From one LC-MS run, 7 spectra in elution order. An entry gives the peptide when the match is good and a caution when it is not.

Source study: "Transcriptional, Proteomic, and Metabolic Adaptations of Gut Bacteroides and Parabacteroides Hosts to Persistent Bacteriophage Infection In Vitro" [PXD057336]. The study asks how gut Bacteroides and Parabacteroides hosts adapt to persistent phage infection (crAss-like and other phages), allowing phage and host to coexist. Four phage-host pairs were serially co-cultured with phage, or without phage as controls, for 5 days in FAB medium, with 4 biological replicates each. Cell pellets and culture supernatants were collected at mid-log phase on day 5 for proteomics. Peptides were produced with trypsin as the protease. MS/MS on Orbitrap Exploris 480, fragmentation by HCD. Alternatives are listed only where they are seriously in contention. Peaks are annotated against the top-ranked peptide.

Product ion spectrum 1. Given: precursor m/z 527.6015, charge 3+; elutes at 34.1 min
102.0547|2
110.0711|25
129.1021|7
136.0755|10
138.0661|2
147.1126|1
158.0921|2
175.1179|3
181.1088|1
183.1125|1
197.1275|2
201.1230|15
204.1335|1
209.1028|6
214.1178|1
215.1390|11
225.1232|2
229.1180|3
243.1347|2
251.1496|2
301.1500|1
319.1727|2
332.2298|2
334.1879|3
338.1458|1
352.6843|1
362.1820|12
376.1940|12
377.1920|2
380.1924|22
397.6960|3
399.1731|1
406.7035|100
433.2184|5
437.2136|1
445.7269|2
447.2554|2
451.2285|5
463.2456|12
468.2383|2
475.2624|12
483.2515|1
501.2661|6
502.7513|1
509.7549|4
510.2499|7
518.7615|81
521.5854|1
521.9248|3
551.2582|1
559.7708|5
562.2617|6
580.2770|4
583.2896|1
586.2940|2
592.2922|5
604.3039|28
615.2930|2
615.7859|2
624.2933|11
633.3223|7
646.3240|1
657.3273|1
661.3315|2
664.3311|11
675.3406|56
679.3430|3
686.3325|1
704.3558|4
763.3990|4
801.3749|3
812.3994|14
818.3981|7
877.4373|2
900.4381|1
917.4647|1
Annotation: immonium E = 102.0547 | y1-H2O+ = 129.1021 | immonium Y = 136.0755 | y1+ = 147.1126 | y2+ = 204.1335 | b3+ = 301.1500 | y3+ = 332.2298 | y7++ = 352.6843 | y4+ = 447.2554 | b5-H2O+ = 483.2515 | b5+ = 501.2661 | p-NH3+++ = 521.9248 | y6+ = 633.3223 | b6-H2O+ = 646.3240 | b6+ = 664.3311 | y7+ = 704.3558 | b7+ = 763.3990 | y8-NH3+ = 801.3749 | y8+ = 818.3981 | b8+ = 877.4373 | y9-NH3+ = 900.4381 | y9+ = 917.4647
Sequence: KGDTVYVNAGEDKGK (prob. 90%)
Formula: C67H109N19O25
Theoretical neutral mass: 1579.7842 Da
Precursor neutral mass: 1579.783 Da
Residues the ladder does not order: K1-D3, T4-V5, G10-E11
Probable co-eluting peptide: ELHAEVGGSR, charge 2, m/z 527.77; its peaks: y1+ = 175.1179 | b2+ = 243.1347 | y3+ = 319.1727 | y4+ = 376.1940 | b3+ = 380.1924 | b4+ = 451.2285 | y5+ = 475.2624 | y6+ = 604.3039 | y7+ = 675.3406 | b6+ = 679.3430 | y8+ = 812.3994

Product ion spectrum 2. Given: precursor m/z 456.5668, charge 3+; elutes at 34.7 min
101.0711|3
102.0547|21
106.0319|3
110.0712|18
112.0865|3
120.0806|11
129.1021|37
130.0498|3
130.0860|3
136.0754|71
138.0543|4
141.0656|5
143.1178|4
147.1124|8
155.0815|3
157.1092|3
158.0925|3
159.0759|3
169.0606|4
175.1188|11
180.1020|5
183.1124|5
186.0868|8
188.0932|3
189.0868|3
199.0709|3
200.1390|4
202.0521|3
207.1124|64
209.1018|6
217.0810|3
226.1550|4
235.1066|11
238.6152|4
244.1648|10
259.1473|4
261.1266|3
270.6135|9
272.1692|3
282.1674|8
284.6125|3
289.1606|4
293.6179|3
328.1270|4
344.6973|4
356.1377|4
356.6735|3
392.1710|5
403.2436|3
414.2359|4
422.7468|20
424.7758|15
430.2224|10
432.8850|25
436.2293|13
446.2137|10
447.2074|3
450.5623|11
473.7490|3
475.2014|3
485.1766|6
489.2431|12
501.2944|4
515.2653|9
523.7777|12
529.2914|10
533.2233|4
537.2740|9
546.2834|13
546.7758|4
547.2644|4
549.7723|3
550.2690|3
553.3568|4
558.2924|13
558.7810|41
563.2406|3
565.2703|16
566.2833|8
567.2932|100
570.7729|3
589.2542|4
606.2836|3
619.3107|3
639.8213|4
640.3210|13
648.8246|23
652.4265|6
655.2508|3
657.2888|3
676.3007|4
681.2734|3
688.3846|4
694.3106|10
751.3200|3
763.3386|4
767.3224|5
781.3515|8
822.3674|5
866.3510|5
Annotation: immonium R-NH3 = 112.0865 | immonium Y = 136.0754 | y1-H2O+ = 157.1092 | y1-NH3+ = 158.0925 | y1+ = 175.1188 | a2+ = 207.1124 | b2+ = 235.1066 | y2+ = 272.1692 | y5++ = 344.6973 | y6-NH3++ = 414.2359 | y6++ = 422.7468 | y10+++ = 432.8850 | p-H2O+++ = 450.5623 | y8-NH3++ = 515.2653 | y8++ = 523.7777 | y9-H2O++ = 558.2924 | y9-NH3++ = 558.7810 | y9++ = 567.2932 | y10-H2O++ = 639.8213 | y10++ = 648.8246 | y5+ = 688.3846
Sequence: AYSSDRPYRPR (prob. 99%)
Formula: C59H90N20O18
Theoretical neutral mass: 1366.6742 Da
Precursor neutral mass: 1366.679 Da
Residues the ladder does not order: S4-D5, P7-R9
Probable co-eluting peptide: HAM[Oxidation]ETSEEFNR, charge 3, m/z 456.19; its peaks: b2+ = 209.1018 | y2+ = 289.1606 | b3+ = 356.1377 | y3+ = 436.2293 | b4+ = 485.1766 | y4+ = 565.2703 | y5+ = 694.3106

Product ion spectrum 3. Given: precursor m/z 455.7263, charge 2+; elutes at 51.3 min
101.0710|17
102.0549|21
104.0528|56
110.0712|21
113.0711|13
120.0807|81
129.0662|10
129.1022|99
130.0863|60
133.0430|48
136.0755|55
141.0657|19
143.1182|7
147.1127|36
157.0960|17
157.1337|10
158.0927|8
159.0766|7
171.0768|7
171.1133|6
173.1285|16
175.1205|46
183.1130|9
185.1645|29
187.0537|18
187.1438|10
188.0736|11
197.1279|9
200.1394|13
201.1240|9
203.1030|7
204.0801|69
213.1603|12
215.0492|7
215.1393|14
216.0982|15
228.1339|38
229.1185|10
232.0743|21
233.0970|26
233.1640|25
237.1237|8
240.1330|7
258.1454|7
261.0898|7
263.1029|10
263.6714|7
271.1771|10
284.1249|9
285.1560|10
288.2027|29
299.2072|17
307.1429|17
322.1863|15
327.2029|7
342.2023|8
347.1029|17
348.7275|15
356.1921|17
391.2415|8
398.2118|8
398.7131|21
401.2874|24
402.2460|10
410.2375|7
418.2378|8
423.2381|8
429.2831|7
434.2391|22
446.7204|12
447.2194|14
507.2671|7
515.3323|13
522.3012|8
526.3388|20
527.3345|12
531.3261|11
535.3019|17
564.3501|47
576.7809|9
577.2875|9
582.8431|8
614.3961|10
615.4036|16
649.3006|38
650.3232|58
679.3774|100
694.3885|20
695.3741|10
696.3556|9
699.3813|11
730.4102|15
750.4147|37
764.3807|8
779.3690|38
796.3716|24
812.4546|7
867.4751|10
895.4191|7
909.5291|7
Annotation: a1+ = 133.0430 | immonium Y = 136.0755 | y1-NH3+ = 158.0927 | y1+ = 175.1205 | a2+ = 204.0801 | b2+ = 232.0743 | y2-NH3+ = 271.1771 | y2+ = 288.2027 | b3+ = 347.1029 | y3+ = 401.2874 | p-H2O++ = 446.7204 | y4+ = 564.3501 | y5+ = 679.3774 | y6+ = 750.4147
Sequence: C[Carbamidomethyl]ADYILR (prob. 99%)
Formula: C39H63N11O12S
Theoretical neutral mass: 909.4378 Da
Precursor neutral mass: 909.438 Da
Residues the ladder does not order: none

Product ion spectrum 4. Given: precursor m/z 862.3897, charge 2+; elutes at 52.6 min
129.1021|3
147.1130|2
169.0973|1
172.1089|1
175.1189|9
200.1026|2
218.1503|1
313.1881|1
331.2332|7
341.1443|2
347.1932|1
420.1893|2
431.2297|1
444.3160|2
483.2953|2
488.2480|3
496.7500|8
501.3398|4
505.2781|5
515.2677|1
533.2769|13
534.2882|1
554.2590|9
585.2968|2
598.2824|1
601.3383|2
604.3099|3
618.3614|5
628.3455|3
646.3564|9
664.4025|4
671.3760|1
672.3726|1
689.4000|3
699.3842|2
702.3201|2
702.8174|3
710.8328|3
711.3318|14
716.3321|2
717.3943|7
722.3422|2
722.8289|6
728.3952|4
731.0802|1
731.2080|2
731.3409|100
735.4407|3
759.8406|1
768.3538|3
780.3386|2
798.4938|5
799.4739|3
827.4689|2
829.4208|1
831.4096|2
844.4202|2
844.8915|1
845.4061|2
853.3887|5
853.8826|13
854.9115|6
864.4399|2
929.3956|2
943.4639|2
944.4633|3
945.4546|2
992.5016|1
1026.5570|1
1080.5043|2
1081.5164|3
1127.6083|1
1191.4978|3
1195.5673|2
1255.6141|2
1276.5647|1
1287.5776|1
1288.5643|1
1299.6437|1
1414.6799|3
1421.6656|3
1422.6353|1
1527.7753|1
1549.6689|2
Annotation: int. PA = 169.0973 | y1+ = 175.1189 | y8++ = 496.7500 | y4+ = 533.2769 | y9++ = 554.2590 | y13-H2O++ = 722.3422 | y13-NH3++ = 722.8289 | y13++ = 731.3409 | y14-NH3++ = 780.3386 | p-H2O++ = 853.3887 | p-NH3++ = 853.8826 | y8+ = 992.5016 | b11+ = 1191.4978 | y11-NH3+ = 1276.5647 | b14+ = 1549.6689
Sequence: FDPAADDTSRDNLMR (prob. 90%)
Formula: C70H110N22O27S
Theoretical neutral mass: 1722.7631 Da
Precursor neutral mass: 1722.765 Da
Residues the ladder does not order: F1-D2, P3-D6, T8-D11, N12-M14

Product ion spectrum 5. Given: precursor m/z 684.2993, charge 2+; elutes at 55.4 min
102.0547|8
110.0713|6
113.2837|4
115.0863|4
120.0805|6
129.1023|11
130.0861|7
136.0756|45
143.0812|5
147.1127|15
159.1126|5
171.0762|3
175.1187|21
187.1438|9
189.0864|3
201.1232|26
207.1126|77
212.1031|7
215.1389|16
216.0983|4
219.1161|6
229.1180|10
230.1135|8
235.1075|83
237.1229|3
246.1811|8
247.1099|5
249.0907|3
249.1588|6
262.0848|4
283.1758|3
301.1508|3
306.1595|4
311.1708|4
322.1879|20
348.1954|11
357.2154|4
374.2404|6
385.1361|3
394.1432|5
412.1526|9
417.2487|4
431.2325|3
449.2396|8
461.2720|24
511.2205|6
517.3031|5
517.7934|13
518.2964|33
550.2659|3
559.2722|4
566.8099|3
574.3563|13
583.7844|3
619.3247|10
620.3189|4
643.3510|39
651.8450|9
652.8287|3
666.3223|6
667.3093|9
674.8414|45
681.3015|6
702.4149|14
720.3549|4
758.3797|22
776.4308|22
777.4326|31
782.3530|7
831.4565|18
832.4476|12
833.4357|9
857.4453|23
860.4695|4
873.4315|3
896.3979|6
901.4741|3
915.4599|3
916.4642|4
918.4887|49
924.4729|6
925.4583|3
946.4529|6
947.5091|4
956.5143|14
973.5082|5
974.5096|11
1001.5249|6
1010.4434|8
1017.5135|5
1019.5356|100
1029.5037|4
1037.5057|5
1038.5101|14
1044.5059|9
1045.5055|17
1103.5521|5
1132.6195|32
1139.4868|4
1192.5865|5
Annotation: immonium E = 102.0547 | y1+ = 175.1187 | a2+ = 201.1232 | b2+ = 229.1180 | y2+ = 306.1595 | y5+ = 681.3015 | y6+ = 782.3530 | y7+ = 896.3979 | y8+ = 1010.4434 | y9+ = 1139.4868
Sequence: DLENNTM[Oxidation]EVMR (prob. 65%); DLENNTMEVM[Oxidation]R (prob. 25%)
Localization is not certain.
Precursor neutral mass: 1366.584 Da
Probable co-eluting peptide: AASVNM[Oxidation]PYVIER, charge 2, m/z 683.35; its peaks: b2+ = 143.0812 | b3+ = 230.1135 | y3+ = 417.2487 | y6+ = 776.4308 | y8+ = 1037.5057

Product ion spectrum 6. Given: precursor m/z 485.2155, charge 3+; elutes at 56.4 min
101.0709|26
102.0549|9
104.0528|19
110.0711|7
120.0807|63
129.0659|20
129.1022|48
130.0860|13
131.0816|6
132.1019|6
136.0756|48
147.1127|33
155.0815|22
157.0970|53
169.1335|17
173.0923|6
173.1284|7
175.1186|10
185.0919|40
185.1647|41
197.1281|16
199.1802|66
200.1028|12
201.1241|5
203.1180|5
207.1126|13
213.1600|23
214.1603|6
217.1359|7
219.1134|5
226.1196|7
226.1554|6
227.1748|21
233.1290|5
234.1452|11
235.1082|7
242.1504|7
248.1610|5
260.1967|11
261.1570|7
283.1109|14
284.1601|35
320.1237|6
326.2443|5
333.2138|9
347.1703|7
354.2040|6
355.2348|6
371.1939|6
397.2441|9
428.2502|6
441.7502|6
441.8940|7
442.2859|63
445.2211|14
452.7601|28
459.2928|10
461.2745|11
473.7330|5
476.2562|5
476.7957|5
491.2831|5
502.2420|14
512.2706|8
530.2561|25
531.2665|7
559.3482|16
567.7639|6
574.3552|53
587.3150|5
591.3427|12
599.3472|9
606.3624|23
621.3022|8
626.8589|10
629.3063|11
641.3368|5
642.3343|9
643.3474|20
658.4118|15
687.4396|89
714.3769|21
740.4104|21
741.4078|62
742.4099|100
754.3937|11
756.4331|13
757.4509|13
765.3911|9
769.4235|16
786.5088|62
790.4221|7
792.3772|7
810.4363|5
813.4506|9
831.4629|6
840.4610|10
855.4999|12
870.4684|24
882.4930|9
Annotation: immonium M = 104.0528 | immonium H = 110.0711 | immonium F = 120.0807 | immonium Y = 136.0756 | y1+ = 175.1186 | b3+ = 320.1237 | y7++ = 445.2211 | y8++ = 473.7330 | y9++ = 502.2420 | y4+ = 530.2561 | y10++ = 567.7639 | y5+ = 629.3063 | y6+ = 792.3772
Sequence: GDFMGGPYVSHMR (prob. 90%)
Formula: C63H92N18O18S2
Theoretical neutral mass: 1452.6278 Da
Precursor neutral mass: 1452.625 Da
Residues the ladder does not order: G1-F3, S10-M12
Probable co-eluting peptide: SPVILQVSK, charge 2, m/z 485.80; its peaks: y1+ = 147.1127 | b2+ = 185.0919 | y2+ = 234.1452 | b3+ = 284.1601 | y3+ = 333.2138 | b4+ = 397.2441 | y4+ = 461.2745 | y5+ = 574.3552 | y6+ = 687.4396 | y7+ = 786.5088

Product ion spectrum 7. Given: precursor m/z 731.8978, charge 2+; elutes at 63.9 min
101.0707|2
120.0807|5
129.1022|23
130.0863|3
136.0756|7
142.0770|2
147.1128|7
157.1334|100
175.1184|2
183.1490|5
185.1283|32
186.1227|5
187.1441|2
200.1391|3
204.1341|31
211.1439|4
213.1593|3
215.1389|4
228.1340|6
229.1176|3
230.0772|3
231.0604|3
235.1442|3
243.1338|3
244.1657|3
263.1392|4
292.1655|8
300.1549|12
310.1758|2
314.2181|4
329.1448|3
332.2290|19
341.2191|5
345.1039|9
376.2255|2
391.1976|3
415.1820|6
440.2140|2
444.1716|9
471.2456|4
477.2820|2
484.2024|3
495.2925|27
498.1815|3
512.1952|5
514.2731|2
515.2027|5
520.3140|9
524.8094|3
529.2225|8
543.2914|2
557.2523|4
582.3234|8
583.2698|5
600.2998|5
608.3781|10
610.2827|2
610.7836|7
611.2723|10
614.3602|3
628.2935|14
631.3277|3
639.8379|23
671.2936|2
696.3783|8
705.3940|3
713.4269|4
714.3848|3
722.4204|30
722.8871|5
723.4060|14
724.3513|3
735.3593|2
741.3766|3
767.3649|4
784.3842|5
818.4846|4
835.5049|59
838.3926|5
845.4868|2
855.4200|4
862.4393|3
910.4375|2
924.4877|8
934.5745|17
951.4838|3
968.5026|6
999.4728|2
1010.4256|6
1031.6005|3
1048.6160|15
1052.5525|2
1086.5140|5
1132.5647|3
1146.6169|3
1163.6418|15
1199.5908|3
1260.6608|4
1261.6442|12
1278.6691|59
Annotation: y1-H2O+ = 129.1022 | y1-NH3+ = 130.0863 | immonium Y = 136.0756 | y1+ = 147.1128 | a2+ = 157.1334 | b2+ = 185.1283 | y2-H2O+ = 186.1227 | int. LN-CO = 200.1391 | y2+ = 204.1341 | int. VL = 213.1593 | int. LN = 228.1340 | int. ID = 229.1176 | int. DN = 230.0772 | int. DD = 231.0604 | int. YK = 292.1655 | b3+ = 300.1549 | y3-H2O+ = 314.2181 | int. DNV = 329.1448 | y3+ = 332.2290 | int. LNI = 341.2191 | int. DDN = 345.1039 | int. NIY = 391.1976 | b4+ = 415.1820 | int. DDNV = 444.1716 | y4-H2O+ = 477.2820 | y4+ = 495.2925 | b5-NH3+ = 512.1952 | y9++ = 524.8094 | b5+ = 529.2225 | y10++ = 582.3234 | a6+ = 600.2998 | y5+ = 608.3781 | b6-H2O+ = 610.2827 | b6-NH3+ = 611.2723 | b6+ = 628.2935 | y11-NH3++ = 631.3277 | y11++ = 639.8379 | y12++ = 696.3783 | y6-NH3+ = 705.3940 | y6+ = 722.4204 | p-H2O++ = 722.8871 | b7-NH3+ = 724.3513 | b7+ = 741.3766 | y7-NH3+ = 818.4846 | y7+ = 835.5049 | b8-NH3+ = 838.3926 | b8+ = 855.4200 | y8+ = 934.5745 | b9-NH3+ = 951.4838 | b9+ = 968.5026 | y9+ = 1048.6160 | y10-NH3+ = 1146.6169 | y10+ = 1163.6418 | y11-H2O+ = 1260.6608 | y11-NH3+ = 1261.6442 | y11+ = 1278.6691
Sequence: AIDDNVLNIYKGK (prob. 99%)
Formula: C65H107N17O21
Theoretical neutral mass: 1461.7827 Da
Precursor neutral mass: 1461.781 Da
Residues the ladder does not order: none